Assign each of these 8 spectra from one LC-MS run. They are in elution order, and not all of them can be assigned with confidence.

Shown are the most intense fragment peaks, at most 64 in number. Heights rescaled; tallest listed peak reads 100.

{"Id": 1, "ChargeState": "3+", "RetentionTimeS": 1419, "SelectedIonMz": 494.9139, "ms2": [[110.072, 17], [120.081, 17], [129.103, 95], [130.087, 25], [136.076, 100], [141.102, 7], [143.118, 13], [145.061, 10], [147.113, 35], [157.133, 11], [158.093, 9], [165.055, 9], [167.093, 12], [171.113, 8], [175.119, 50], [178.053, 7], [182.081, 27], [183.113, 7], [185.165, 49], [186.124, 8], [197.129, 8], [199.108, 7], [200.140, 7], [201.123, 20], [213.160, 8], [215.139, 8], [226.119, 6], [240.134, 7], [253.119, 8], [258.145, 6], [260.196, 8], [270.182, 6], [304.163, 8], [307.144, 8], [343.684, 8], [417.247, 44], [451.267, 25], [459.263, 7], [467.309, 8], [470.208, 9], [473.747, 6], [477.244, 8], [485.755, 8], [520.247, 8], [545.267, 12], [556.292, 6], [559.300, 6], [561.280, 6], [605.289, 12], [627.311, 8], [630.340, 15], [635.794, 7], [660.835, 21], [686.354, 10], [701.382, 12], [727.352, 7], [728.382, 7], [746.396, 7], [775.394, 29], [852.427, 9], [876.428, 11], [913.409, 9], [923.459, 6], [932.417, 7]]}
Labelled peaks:
y(1)+ +K	147.113
y(2)+ +C[Carbamidomethyl]	307.144
y(3)+ +Y	470.208
y(7)+	913.409
y(10)++ +NDK	635.794
b(2)+ +LV	213.160
y(1)-H2O+	129.103
y(1)-NH3+	130.087
a(2)+	185.165
immonium Y	136.076
First choice: LVNDKGE[Carbamidomethyl]TVYC[Carbamidomethyl]K [0.30]

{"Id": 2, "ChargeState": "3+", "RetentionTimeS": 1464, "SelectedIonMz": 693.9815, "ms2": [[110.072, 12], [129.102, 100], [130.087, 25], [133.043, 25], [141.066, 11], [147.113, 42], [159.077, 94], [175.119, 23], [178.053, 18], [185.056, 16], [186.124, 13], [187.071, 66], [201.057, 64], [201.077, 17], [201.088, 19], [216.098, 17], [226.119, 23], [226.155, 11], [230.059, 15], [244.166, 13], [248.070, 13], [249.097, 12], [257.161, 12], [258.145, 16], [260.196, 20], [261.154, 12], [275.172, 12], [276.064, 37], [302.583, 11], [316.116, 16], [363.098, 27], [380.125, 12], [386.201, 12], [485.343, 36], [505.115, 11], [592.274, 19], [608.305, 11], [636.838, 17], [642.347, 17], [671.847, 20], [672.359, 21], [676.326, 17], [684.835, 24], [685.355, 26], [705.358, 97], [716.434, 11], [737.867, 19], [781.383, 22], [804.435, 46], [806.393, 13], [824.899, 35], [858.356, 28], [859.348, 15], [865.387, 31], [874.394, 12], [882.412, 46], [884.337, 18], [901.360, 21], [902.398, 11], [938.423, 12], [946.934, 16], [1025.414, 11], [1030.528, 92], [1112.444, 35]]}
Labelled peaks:
y(1)+ +K	147.113
y(6)+	804.435
y(8)+ +PE	1030.528
y(10)++ +NK	636.838
y(12)++ +SD	737.867
y(13)++ +S	781.383
y(14)++ +S	824.899
y(15)++ +D	882.412
y(16)++ +E	946.934
b(2)+ +DA	187.071
b(3)+ +E	316.116
y(1)-H2O+	129.102
y(1)-NH3+	130.087
y(16)-NH3++	938.423
a(2)+	159.077
First choice: DAEDSSSDNKPEPEQFRK with an M+1 precursor [0.99]
Molecular formula: C85H131N25O36
Monoisotopic mass: 2077.9189 Da
Intensity explained: 39%

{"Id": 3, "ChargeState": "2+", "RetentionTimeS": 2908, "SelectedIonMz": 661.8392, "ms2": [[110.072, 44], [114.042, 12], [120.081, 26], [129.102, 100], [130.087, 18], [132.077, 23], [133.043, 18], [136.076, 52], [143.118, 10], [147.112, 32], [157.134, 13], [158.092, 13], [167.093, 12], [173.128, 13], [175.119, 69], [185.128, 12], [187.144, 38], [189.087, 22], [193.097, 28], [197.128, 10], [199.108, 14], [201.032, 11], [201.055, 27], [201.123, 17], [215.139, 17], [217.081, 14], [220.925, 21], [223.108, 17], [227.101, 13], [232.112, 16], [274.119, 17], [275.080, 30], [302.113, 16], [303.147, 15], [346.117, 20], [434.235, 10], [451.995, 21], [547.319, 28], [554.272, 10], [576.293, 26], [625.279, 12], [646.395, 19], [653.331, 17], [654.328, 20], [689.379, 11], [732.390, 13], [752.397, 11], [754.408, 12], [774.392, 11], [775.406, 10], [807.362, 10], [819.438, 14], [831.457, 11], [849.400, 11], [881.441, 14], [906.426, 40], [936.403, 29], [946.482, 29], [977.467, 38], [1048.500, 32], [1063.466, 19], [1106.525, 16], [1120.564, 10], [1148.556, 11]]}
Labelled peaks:
y(1)+ +R	175.119
y(6)+	732.390
y(7)+ +V	831.457
y(8)+ +D	946.482
b(6)+	807.362
b(7)+ +E	936.403
b(9)+ +LV	1148.556
y(1)-NH3+	158.092
a(1)+	193.097
a(9)+	1120.564
immonium Y	136.076
First choice: [Carbamidomethyl]-YRDVSEELVR [0.35]; YRD[Carbamidomethyl]VSEELVR [0.10]

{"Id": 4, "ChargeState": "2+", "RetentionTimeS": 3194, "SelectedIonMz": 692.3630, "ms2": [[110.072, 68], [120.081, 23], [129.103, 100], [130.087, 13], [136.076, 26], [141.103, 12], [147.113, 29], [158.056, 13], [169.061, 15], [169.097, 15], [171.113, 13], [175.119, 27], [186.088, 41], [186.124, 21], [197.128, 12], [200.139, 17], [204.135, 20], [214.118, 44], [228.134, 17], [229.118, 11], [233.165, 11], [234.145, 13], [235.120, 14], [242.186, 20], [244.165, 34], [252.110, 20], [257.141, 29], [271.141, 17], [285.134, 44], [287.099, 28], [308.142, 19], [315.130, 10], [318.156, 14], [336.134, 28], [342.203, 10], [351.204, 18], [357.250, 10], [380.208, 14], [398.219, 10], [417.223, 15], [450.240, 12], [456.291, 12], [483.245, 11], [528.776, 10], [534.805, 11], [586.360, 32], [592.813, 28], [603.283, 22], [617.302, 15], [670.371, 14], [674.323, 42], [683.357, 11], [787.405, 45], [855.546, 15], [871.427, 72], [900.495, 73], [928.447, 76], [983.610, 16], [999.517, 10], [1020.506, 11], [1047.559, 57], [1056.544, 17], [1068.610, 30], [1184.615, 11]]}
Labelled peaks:
y(1)+ +R	175.119
y(4)+ +GAN	417.223
y(6)+ +GE	603.283
y(7)+ +A	674.323
y(8)+ +L	787.405
y(9)+ +L	900.495
y(10)+ +F	1047.559
y(11)+ +H	1184.615
y(11)++	592.813
b(3)-H2O+	318.156
a(2)+	171.113
prec-NH3++	683.357
int. AGEG	315.130
int. HFL	398.219
immonium H	110.072
immonium F	120.081
First choice: TPHFLLAGEGANR with an M+1 precursor [0.99]
Molecular formula: C61H95N19O18
Monoisotopic mass: 1381.7102 Da
Intensity explained: 30%

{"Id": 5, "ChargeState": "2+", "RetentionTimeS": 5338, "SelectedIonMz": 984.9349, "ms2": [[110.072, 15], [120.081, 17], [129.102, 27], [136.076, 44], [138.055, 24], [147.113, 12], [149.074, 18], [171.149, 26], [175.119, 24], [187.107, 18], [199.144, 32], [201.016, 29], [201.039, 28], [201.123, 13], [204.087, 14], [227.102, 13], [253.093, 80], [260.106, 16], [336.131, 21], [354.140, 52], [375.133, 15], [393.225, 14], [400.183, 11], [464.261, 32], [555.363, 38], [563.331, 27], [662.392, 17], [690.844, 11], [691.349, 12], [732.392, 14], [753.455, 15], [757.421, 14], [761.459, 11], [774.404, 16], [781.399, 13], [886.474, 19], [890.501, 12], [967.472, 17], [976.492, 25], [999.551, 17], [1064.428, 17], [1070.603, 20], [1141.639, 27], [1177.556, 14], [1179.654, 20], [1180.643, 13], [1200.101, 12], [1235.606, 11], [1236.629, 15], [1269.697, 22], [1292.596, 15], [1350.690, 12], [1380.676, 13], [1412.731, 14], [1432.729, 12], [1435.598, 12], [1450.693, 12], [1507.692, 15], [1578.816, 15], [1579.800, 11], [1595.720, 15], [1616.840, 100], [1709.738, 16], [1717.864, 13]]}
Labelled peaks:
y(1)+ +R	175.119
y(3)+ +AF	393.225
y(4)+ +A	464.261
y(5)+ +V	563.331
y(6)+ +V	662.392
y(7)+ +V	761.459
y(8)+ +E	890.501
y(11)+ +D[Carbamidomethyl]DD	1292.596
y(13)+ +GT	1450.693
y(14)+ +G	1507.692
y(16)+ +DS	1709.738
b(2)+ +MQ	260.106
b(3)+ +D	375.133
immonium F	120.081
First choice: MQDSGGTD[Carbamidomethyl]DDEVVVAAFR [0.25]; MQDSGGTDD[Carbamidomethyl]DEVVVAAFR [0.25]; MQDSGGTDDD[Carbamidomethyl]EVVVAAFR [0.25]

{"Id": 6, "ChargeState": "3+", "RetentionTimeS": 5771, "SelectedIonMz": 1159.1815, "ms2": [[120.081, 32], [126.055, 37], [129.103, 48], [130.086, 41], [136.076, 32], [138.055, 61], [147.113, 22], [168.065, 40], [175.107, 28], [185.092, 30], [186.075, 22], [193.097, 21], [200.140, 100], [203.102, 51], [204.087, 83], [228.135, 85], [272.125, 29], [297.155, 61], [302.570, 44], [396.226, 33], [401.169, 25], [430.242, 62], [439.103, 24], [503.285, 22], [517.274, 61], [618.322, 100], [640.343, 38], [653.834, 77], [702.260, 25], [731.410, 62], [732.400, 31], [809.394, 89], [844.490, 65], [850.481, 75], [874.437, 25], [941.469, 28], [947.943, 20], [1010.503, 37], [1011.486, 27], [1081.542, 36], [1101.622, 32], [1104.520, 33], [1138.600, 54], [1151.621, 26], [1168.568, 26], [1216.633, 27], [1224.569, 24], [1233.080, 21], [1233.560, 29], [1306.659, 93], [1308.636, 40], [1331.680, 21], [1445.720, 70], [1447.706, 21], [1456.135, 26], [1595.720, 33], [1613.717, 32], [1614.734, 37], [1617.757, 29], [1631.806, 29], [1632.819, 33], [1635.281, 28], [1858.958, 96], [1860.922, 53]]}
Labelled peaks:
y(1)+ +K	147.113
y(4)+ +IQD	503.285
y(5)+ +H	640.343
y(7)+ +PL	850.481
y(8)+ +C[Carbamidomethyl]	1010.503
y(9)+ +A	1081.542
y(11)+ +PQ	1306.659
y(11)++	653.834
y(13)+ +C[Carbamidomethyl]E	1595.720
y(17)++	1011.486
y(19)++ +AD	1104.520
y(21)++ +EQ	1233.080
b(2)+ +TT	203.102
y(1)-H2O+	129.103
y(1)-NH3+	130.086
y(21)-NH3++	1224.569
b(2)-H2O+	185.092
b(3)-H2O+	272.125
b(4)-H2O+	401.169
a(2)+	175.107
int. PQA	297.155
immonium F	120.081
First choice: TTSEFGNSWEQADQGQIC[Carbamidomethyl]EPQAC[Carbamidomethyl]PLHIQDK with an M+1 precursor [0.70]; TTSEFGN[Deamidated]SWEQADQGQIC[Carbamidomethyl]EPQAC[Carbamidomethyl]PLHIQDK [0.05]; TTSEFGNSWEQ[Deamidated]ADQGQIC[Carbamidomethyl]EPQAC[Carbamidomethyl]PLHIQDK [0.05]

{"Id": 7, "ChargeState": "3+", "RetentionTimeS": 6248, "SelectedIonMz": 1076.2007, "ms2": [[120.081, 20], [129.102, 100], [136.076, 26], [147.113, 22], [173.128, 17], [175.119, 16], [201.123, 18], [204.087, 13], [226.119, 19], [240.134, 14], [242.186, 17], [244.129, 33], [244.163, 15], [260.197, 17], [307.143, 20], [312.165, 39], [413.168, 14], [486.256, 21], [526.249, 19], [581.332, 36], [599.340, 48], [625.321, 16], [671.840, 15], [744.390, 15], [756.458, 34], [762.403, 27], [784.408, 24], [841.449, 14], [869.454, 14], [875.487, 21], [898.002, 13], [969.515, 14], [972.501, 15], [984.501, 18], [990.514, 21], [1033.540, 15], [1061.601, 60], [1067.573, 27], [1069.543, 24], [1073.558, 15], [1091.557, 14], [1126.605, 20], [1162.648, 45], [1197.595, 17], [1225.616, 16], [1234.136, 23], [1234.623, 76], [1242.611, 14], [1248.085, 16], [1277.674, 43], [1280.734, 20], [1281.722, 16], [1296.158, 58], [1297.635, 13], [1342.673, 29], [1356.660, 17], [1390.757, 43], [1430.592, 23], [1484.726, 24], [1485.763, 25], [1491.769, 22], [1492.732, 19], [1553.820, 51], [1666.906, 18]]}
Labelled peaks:
y(1)+ +K	147.113
y(2)+ +C[Carbamidomethyl]	307.143
y(11)+	1430.592
b(14)++	784.408
y(1)-H2O+	129.102
b(2)-NH3+	240.134
b(2)-H2O++	120.081
immonium Y	136.076
First choice: KQFVQVTSHGIVDQLLGVEKEYEC[Carbamidomethyl]EC[Carbamidomethyl]K with an M+3 precursor [0.45]; KQFVQVTSHGIVDQ[Deamidated]LLGVEKEYEC[Carbamidomethyl]EC[Carbamidomethyl]K with an M+2 precursor [0.10]

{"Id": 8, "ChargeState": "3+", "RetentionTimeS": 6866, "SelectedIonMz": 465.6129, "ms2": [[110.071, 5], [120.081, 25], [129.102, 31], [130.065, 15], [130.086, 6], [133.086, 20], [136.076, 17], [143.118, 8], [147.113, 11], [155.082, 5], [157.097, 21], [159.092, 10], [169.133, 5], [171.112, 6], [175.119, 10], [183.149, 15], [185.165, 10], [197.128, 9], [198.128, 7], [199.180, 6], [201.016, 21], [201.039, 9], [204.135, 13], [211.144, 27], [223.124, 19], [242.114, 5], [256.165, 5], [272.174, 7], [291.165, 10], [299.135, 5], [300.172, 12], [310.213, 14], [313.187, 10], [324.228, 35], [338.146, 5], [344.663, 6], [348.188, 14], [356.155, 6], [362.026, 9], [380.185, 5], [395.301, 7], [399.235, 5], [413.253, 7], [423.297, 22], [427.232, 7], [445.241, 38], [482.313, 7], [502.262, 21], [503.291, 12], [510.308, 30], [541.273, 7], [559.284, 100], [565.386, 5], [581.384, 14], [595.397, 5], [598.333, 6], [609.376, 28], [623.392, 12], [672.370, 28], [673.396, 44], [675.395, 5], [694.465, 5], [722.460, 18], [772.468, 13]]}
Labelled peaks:
y(1)+ +K	147.113
y(2)+ +G	204.135
y(3)+ +S	291.165
y(4)+ +G	348.188
y(5)+ +P	445.241
y(5)++	223.124
y(6)+ +G	502.262
y(7)+ +G	559.284
y(8)+ +L	672.370
b(2)+ +VP	197.128
b(3)+ +I	310.213
b(4)+ +I	423.297
b(5)+ +W	609.376
b(6)+ +I	722.460
y(1)-H2O+	129.102
y(1)-NH3+	130.086
y(5)-H2O+	427.232
y(7)-H2O+	541.273
a(2)+	169.133
a(4)+	395.301
a(5)+	581.384
a(6)+	694.465
int. LG-CO	143.118
int. GP	155.082
int. LG	171.112
int. PI-CO	183.149
int. PI	211.144
int. PGS	242.114
int. IW-CO	272.174
int. GPGS	299.135
int. IW	300.172
int. PII	324.228
int. IIW	413.253
int. PIIW	510.308
int. PIIWI	623.392
immonium W	159.092
First choice: VPIIWILGGPGSGK with an M+1 precursor [0.99]
Molecular formula: C67H108N16O16
Monoisotopic mass: 1392.8129 Da
Intensity explained: 66%

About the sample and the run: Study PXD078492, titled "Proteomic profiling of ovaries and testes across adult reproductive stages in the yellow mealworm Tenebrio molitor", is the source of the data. In terms of species, the sample is from Tenebrio molitor. The sample: material: ovary; time: 1 days post-eclosion. The protease used was trypsin. Run on Q Exactive HF, fragmented with HCD.